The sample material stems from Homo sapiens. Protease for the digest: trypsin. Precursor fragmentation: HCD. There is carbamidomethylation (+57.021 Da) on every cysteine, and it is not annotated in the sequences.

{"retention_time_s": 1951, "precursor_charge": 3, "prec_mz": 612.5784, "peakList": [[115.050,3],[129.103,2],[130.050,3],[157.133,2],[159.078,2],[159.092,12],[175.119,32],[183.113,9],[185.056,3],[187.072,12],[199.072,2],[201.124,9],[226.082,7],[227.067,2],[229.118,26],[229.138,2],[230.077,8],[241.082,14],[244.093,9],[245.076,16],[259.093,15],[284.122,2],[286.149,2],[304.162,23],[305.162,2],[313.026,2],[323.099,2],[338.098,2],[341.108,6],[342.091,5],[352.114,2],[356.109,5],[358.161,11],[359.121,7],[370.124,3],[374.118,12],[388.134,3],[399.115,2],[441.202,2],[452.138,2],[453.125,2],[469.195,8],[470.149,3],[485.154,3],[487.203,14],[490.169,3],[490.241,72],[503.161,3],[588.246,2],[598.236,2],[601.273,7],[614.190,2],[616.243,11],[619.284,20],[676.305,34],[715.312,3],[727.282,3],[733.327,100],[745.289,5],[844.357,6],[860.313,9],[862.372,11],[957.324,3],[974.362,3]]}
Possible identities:
  LDEEEEDNEGGEWER, probability 0.99
PTMs: none; Elemental formula: C74H106N20O35; Mass error: +0.2 ppm; Source protein: Eukaryotic translation initiation factor 3 subunit C (EIF3C, Q99613); Protein positions: 289-303; Measured neutral mass: 1834.713 Da
Labelled peaks: 115.05 [int GG] | 159.08 [int EG-CO] | 159.09 [W immonium] | 175.12 [y1+] | 187.07 [int EG] | 201.12 [a2+] | 226.08 [int NE-H2O] | 227.07 [int DE-H2O] | 229.12 [b2+] | 230.08 [int DN] | 241.08 [int EE-H2O] | 244.09 [int NE] | 245.08 [int DE] | 259.09 [int EE] | 286.15 [y2-H2O+] | 304.16 [y2+] | 341.11 [int EDN-H2O] | 356.11 [int DEE-H2O] | 358.16 [b3+] | 359.12 [int EDN] | 370.12 [int EEE-H2O] | 374.12 [int DEE] | 388.13 [int EEE] | 469.20 [b4-H2O+] | 487.20 [b4+] | 490.24 [y3+] | 503.16 [int DEEE] | 598.24 [b5-H2O+] | 601.27 [y4-H2O+] | 616.24 [b5+] | 619.28 [y4+] | 676.31 [y5+] | 715.31 [y6-H2O+] | 727.28 [b6-H2O+] | 733.33 [y6+] | 745.29 [b6+] | 844.36 [y7-H2O+] | 860.31 [b7+] | 862.37 [y7+] | 957.32 [b8-NH3+] | 974.36 [b8+]